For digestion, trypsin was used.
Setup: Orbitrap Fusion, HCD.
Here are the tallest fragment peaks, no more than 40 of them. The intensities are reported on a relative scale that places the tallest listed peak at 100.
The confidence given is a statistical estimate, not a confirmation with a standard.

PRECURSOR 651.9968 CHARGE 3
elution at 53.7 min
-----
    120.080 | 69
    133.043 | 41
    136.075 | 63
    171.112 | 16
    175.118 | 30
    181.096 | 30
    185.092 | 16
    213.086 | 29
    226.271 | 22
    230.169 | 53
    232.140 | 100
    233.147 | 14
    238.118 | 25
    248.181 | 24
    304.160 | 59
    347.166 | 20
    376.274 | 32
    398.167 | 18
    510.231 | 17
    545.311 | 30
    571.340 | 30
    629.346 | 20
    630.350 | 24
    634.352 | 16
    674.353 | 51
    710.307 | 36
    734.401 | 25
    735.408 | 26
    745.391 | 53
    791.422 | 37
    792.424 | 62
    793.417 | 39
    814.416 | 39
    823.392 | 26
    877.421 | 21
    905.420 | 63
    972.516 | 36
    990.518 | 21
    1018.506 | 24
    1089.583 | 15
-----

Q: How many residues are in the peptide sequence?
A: 15 amino acid residues.

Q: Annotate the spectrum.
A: 175.118 -> y1+ +R | 232.140 -> y2+ +G | 347.166 -> y3+ +N(deam) | 510.231 -> y4+ +Y | 710.307 -> y6+ +AE | 823.392 -> y7+ +L | 545.311 -> b3+ +(tmt)-TVD | 674.353 -> b4+ +E | 745.391 -> b5+ +A | 905.420 -> b6+ +C(cam) | 1018.506 -> b7+ +L | 877.421 -> a6+ | 133.043 -> imm. C(cam) | 136.075 -> imm. Y | 230.169 -> intact tag

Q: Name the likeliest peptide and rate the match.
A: (tmt)-TVDEAC(cam)LLLAEYN(deam)GR - secure

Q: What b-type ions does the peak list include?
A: b3, b4, b5, b6 and b7.

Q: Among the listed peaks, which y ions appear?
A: y1, y2, y3, y4, y6 and y7.

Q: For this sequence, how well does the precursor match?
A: The calculated m/z is 651.9978, so the error is -1.6 ppm.